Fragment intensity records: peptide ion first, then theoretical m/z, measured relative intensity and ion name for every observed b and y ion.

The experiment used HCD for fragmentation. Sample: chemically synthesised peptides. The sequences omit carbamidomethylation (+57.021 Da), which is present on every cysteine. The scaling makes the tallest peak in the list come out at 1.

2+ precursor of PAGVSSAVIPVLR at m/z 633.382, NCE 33
169.097		0.25 (b2)
175.119		0.12 (y1)
226.119		0.45 (b3)
288.203		0.03 (y2)
325.187		0.19 (b4)
412.219		0.06 (b5)
484.324		0.27 (y4)
499.251		0.01 (b6)
570.288		0.04 (b7)
597.408		0.17 (y5)
669.357		0.05 (b8)
696.477		0.21 (y6)
767.514		0.20 (y7)
782.441		0.01 (b9)
854.546		0.35 (y8)
941.578		1.00 (y9)
1040.646		0.09 (y10)
1097.668		0.46 (y11)
1168.705		0.24 (y12)

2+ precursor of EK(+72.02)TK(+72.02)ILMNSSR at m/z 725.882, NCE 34
175.119		0.29 (y1)
262.151		0.04 (y2)
330.166		0.18 (b2)
349.183		0.10 (y3)
431.214		0.07 (b3)
463.226		0.25 (y4)
594.266		0.42 (y5)
595.310		0.11 (b9 2+)
661.361		0.03 (y10 2+)
707.350		1.00 (y6)
820.435		0.68 (y7)
1020.551		0.39 (y8)
1121.598		0.81 (y9)

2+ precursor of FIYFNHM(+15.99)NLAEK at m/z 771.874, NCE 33
147.113		1.00 (y1)
261.160		0.86 (b2)
276.155		0.33 (y2)
347.193		0.35 (y3)
424.223		0.20 (b3)
486.732		0.16 (y8 2+)
574.320		0.19 (y5)
641.798		0.40 (y10 2+)
721.355		0.21 (y6)
858.414		0.25 (y7)
1083.472		0.19 (b8)
1119.525		0.22 (y9)
1282.589		0.22 (y10)

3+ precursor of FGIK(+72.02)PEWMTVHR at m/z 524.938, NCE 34
175.119		0.59 (y1)
205.097		0.12 (b2)
256.651		0.04 (y4 2+)
312.178		0.22 (y2)
318.181		0.08 (b3)
411.246		0.27 (y3)
512.294		1.00 (y4)
518.297		0.34 (b4)
528.258		0.11 (y8 2+)
628.316		0.09 (y9 2+)
643.334		0.61 (y5)
744.393		0.14 (b6)
829.414		0.38 (y6)
930.472		0.07 (b7)
958.456		0.12 (y7)
1055.509		0.50 (y8)